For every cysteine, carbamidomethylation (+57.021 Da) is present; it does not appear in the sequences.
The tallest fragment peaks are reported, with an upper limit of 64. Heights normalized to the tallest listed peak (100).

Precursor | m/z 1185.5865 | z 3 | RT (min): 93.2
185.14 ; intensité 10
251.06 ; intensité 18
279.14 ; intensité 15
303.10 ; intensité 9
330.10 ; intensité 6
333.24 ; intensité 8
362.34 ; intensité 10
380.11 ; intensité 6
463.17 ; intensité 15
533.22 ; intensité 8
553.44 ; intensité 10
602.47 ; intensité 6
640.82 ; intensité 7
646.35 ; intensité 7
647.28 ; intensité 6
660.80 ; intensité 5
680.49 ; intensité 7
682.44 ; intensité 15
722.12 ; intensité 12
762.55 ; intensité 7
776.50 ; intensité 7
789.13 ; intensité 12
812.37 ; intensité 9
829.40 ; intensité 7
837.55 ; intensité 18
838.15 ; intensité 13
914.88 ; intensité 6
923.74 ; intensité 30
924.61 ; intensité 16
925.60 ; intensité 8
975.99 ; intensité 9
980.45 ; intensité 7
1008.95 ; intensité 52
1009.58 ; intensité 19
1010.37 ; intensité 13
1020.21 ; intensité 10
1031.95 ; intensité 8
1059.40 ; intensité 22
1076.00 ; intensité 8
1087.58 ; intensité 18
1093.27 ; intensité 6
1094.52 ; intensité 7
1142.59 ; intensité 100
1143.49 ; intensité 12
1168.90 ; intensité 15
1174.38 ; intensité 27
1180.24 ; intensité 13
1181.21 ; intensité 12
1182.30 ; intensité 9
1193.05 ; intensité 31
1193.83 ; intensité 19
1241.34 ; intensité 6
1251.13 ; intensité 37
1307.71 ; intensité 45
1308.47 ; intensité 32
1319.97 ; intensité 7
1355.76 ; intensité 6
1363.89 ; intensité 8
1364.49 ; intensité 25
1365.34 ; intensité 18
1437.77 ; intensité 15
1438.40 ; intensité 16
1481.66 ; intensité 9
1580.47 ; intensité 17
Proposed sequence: DYTTNSFLNDTPAVGIGAFQRPGTNALEAAESVK [90%]
Mods: none | Theoretical neutral mass: 3553.7325 Da | Error: +1.5 ppm | Matched intensity: 38% | Cleavages seen: 13 of 33 | Measured neutral mass: 3553.738 Da
Explained peaks: y23++ (1142.59) | y20++ (1008.95) | y24++ (1193.05) | y18++ (923.74) | y31+++ (1059.40) | a2 (251.06) | b2 (279.14) | b4-H2O (463.17) | b6 (682.44) | y14++ (722.12) | b7-NH3 (812.37) | y3 (333.24) | y27++ (1363.89) | y5 (533.22) | y19++ (980.45) | b25++ (1319.97) | y25-H2O++ (1241.34) | b3 (380.11)

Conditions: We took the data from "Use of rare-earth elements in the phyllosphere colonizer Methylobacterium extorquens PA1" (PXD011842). Sample origin: Methylorubrum extorquens PA1. The sample: strain: PA1; material: bacterial cells. Peptides were generated by digestion with trypsin. The mass spectrometer used was Orbitrap Fusion, with HCD as the fragmentation method. Fragment masses are of low resolution, good to about 0.5 m/z.